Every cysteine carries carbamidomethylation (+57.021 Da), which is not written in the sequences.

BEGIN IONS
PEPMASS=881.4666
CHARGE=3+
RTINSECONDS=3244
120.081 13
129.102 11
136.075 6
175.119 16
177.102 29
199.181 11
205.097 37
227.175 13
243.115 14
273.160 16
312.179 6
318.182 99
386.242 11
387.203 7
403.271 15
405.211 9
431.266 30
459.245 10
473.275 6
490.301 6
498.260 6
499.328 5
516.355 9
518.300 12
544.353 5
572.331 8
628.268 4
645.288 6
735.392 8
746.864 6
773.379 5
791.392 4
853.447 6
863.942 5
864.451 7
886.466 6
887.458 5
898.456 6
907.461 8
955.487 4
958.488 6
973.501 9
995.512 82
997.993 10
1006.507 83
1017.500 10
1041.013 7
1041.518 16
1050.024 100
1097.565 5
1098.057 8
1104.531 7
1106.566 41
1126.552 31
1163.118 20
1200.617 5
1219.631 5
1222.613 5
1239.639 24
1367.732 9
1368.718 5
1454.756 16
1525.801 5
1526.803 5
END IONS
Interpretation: GFLLLSPTSSNASKLMPYYLFHR [99%]
Mods: none
Measured neutral mass: 2641.378 Da
Ion assignments: 175.119 y1, 312.179 y2, 459.245 y3, 572.331 y4, 735.392 y5, 898.456 y6, 995.512 y7, 498.260 y7^2, 1126.552 y8, 1239.639 y9, 1367.732 y10, 1454.756 y11, 1525.801 y12, 863.942 y14^2, 907.461 y15^2, 1006.507 y17^2, 1050.024 y18^2, 1106.566 y19^2, 1163.118 y20^2, 205.097 b2, 318.182 b3, 431.266 b4, 544.353 b5, 1222.613 y9-NH3, 997.993 y17-NH3^2, 1041.013 y18-H2O^2, 1041.518 y18-NH3^2, 1097.565 y19-H2O^2, 1098.057 y19-NH3^2, 864.451 b17-NH3^2, 177.102 a2, 403.271 a4, 516.355 a5, 199.181 internal-LL-CO, 227.175 internal-LL, 120.081 F immonium, 136.075 Y immonium, 1526.803 y12 iso1

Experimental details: Sample details: run type: standard. Fragmentation type: HCD. The peptides are synthetic standards.